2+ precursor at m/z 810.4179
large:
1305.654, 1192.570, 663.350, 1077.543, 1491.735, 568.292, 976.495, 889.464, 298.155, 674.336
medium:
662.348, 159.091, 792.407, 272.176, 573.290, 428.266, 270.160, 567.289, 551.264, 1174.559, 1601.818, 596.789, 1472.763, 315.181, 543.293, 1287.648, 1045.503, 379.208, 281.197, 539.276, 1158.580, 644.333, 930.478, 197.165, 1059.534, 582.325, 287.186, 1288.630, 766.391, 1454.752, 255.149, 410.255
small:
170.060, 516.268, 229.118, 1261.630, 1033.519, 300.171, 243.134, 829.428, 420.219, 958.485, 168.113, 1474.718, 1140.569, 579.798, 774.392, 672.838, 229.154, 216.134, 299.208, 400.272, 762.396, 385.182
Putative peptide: KWIDTSSKTGHGRF
Match confidence: firm, 99%
Modified residues: none; Chemical formula: C72H110N22O21; Monoisotopic mass: 1618.8216 Da; Share of listed intensity explained: 65%; Bonds covered: 11 of 13; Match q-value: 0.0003; Organism: Caenorhabditis elegans; Order not shown by the fragments: S7-K8, G12-R13
Interpreted peaks:
- y12+, 1305.654
- y11+, 1192.570
- y10+, 1077.543
- y13+, 1491.735
- y9+, 976.495
- y8+, 889.464
- b2-NH3+, 298.155
- y6+, 674.336
- Imm-W, 159.091
- WI-CO internal, 272.176
- y5+, 573.290
- b3+, 428.266
- y11-H2O+, 1174.559
- y11++, 596.789
- b2+, 315.181
- b4+, 543.293
- y12-H2O+, 1287.648
- y3+, 379.208
- y10++, 539.276
- y10-H2O+, 1059.534
- a2+, 287.186
- y12-NH3+, 1288.630
- b13+, 1454.752
- b3-H2O+, 410.255
- y4+, 516.268
- ID internal, 229.118
- WI internal, 300.171
- y9-H2O+, 958.485
- y13-NH3+, 1474.718
- SK internal, 216.134
- a3+, 400.272

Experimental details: The sample was taken from Caenorhabditis elegans. The sample: strain: syp-4::ha(ie29); gfp::cosa-1(meIs8); genotype: HA-tagged SYP-4, GFP-tagged COSA-1; material: meiotic nuclei from germline; time: young adult (48 hours after L1); medium: peptone-enriched nematode growth medium with E. coli OP50; treatment: bait: anti-HA antibody (SYP-4::HA); extract: anti-HA immunoprecipitation, in-gel digestion. Cleaved with chymotrypsin.